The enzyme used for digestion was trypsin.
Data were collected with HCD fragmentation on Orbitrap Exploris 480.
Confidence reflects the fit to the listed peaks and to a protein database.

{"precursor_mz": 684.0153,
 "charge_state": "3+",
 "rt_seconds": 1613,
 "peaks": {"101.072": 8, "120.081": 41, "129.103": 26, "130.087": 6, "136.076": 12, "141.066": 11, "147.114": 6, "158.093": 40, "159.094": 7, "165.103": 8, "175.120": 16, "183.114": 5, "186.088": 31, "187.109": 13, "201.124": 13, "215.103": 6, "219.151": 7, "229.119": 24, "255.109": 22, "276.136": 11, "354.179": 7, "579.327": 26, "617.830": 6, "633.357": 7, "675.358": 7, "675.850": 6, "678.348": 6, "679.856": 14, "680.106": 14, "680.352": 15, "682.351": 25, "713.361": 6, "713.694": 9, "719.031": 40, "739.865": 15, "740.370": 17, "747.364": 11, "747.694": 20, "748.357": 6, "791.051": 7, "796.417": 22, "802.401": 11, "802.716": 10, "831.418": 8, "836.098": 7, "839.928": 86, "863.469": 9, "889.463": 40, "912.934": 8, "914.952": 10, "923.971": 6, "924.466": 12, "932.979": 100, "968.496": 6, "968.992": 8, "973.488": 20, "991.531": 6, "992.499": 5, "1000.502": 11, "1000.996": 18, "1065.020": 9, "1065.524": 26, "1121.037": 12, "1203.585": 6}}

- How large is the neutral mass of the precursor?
  2049.024 Da, where the mass equals 3 times (m/z − 1.00728).

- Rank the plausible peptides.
  - NASVSLDEFLQKEEERR | very high

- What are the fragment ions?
  imm(Q) (101.072); imm(F) (120.081); a2 (158.093); y1 (175.120); internal-SL-H2O (183.114); b2 (186.088); internal-SV (187.109); internal-SL (201.124); internal-LD (229.119); b3-H2O (255.109); b4-H2O (354.179); y9++ (617.830); y10++ (682.351); y11++ (739.865); y11++ isotope (740.370); y12++ (796.417); y13-NH3++ (831.418); y13++ (839.928); y14++ (889.463); y15-H2O++ (923.971); y15-NH3++ (924.466); y15++ (932.979); y16++ (968.496); y16++ isotope (968.992)

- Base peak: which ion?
  At m/z 932.979: y15++, corresponding to the last 15 residues (SVSLDEFLQKEEERR), charge 2+.

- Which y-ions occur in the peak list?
  y1, y9, y10, y11, y12, y13, y14, y15 and y16.

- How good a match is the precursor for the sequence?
  The theoretical value, m/z 684.0115, yields a relative error of +5.5 ppm.

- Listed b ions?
  b2.